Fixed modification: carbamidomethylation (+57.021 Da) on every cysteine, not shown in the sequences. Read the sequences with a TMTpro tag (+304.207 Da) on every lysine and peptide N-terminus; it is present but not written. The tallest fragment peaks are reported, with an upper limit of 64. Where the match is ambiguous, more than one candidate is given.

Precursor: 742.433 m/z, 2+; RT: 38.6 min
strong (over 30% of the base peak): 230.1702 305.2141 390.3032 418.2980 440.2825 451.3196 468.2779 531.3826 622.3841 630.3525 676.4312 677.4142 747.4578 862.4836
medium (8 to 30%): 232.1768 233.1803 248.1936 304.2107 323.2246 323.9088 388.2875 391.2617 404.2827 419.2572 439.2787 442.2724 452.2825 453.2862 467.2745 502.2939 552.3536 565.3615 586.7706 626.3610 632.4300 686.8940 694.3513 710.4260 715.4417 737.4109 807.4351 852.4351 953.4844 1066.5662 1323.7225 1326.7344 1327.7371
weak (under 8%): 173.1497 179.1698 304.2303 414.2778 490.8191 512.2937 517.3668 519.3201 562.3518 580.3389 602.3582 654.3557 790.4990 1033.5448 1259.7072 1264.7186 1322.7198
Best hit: LLTDDGNK
How sure: very strong
Modified residues: only the fixed ones | Elemental formula: C52[13C]14H112N12[15N]4O21 | Share of listed intensity explained: 42% | Bond coverage: 7 of 7 | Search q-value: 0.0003 | From protein: 26S proteasome non-ATPase regulatory subunit 2 (Psmd2, Q4FZT9) | Protein positions: 390-397 | Species: Rattus norvegicus | Observed mass: 1482.851 Da
Labelled peaks:
451.32	y1
565.36	y2
622.38	y3
737.41	y4
852.44	y5
953.48	y6
1066.57	y7
418.30	b1
531.38	b2
632.43	b3
747.46	b4
862.48	b5
1033.54	b7
390.30	a1
305.21	tag ion

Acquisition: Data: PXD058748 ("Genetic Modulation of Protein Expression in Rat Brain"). The specimen is from Rattus norvegicus. The digesting enzyme was trypsin. Instrument: Orbitrap Fusion, HCD.